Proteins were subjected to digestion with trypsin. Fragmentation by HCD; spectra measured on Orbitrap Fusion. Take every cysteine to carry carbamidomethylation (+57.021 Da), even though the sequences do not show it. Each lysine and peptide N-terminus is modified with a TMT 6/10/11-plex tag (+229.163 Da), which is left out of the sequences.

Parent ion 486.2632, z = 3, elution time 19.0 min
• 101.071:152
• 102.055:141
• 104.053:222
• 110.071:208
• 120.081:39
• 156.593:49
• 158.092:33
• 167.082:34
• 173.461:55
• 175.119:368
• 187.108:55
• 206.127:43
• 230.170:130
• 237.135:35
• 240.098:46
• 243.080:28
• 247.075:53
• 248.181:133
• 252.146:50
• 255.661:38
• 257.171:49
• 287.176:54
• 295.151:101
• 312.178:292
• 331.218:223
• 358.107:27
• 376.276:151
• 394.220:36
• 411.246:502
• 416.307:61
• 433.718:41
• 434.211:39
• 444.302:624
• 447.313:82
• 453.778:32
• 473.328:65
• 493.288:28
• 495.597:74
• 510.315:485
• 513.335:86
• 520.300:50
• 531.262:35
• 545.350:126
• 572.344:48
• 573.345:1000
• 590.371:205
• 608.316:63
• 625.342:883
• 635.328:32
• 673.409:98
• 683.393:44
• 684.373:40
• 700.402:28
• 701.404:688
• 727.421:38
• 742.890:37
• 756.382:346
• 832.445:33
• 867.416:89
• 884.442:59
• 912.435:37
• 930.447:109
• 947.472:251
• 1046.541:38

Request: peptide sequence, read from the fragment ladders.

The precursor ion at m/z 486.2632 carries charge 3+, so its neutral mass is 1455.768 Da.

We read the y series from the C-terminus, starting from water plus a proton (19.018):
y1 175.119: +156.101 = R
y2 312.178: +137.059 = H
y3 411.246: +99.068 = V
y4 510.315: +99.069 = V
y5 625.342: +115.027 = D
y6 756.382: +131.040 = M
y7 884.442: +128.060 = Q
Interval from the last y ion to the full peptide (MH+): 572.33 = unidentified residues

b-ion series, N-terminus onward, starting at 1.007 (a proton):
b1 331.218: +330.211 = T with the terminal +229.16
b2 444.302: +113.084 = L/I
b3 573.345: +129.043 = E
b4 701.404: +128.059 = Q
b5 832.445: +131.041 = M
b6 947.472: +115.027 = D
b7 1046.541: +99.069 = V
Delta (MH+ - H2O - last b): 392.22 = unidentified residues

The match is TLEQMDVVHR (calculated mass 1455.771 Da). Caveat: nothing in these steps tells L from I.

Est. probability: 99%
Matched peaks: 175.119 y1 | 312.178 y2 | 156.593 y2++ | 411.246 y3 | 206.127 y3++ | 510.315 y4 | 255.661 y4++ | 625.342 y5 | 756.382 y6 | 884.442 y7 | 331.218 b1 | 444.302 b2 | 573.345 b3 | 701.404 b4 | 832.445 b5 | 947.472 b6 | 1046.541 b7 | 158.092 y1-NH3 | 295.151 y2-NH3 | 394.220 y3-NH3 | 493.288 y4-NH3 | 608.316 y5-NH3 | 867.416 y7-NH3 | 433.718 y7-H2O++ | 434.211 y7-NH3++ | 683.393 b4-H2O | 684.373 b4-NH3 | 930.447 b6-NH3 | 416.307 a2 | 545.350 a3 | 673.409 a4 | 237.135 int VH | 247.075 int MD | 101.071 imm Q | 102.055 imm E | 104.053 imm M | 110.071 imm H | 230.170 tag ion